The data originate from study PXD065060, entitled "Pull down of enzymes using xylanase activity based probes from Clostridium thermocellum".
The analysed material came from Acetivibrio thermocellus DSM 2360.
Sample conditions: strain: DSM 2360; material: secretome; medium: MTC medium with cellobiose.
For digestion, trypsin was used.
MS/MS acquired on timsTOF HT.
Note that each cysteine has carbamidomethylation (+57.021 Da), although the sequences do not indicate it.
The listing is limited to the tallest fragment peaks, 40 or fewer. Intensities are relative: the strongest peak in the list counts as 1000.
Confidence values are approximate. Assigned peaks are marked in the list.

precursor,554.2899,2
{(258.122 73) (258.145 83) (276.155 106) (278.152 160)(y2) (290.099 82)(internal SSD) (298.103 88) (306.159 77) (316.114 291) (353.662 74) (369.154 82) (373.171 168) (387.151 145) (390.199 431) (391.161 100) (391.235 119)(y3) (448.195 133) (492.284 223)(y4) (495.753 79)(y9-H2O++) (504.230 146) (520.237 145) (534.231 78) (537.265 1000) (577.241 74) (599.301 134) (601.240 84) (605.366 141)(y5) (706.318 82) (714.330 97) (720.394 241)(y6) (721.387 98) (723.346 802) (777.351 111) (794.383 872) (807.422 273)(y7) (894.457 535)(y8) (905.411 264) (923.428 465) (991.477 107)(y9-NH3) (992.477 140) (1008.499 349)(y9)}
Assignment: VNSSDLTLMK (99%)
Chemical formula: C46H82N12O17S | Mass error: +1.0 ppm | Bond coverage: 8 of 9 | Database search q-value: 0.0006 | Protein match: Beta-xylanase (Cthe_1838, A3DGI0) | Location: 567-576 | Species: Acetivibrio thermocellus | Observed mass: 1106.565 Da | Stretches of unproven order: M9-K10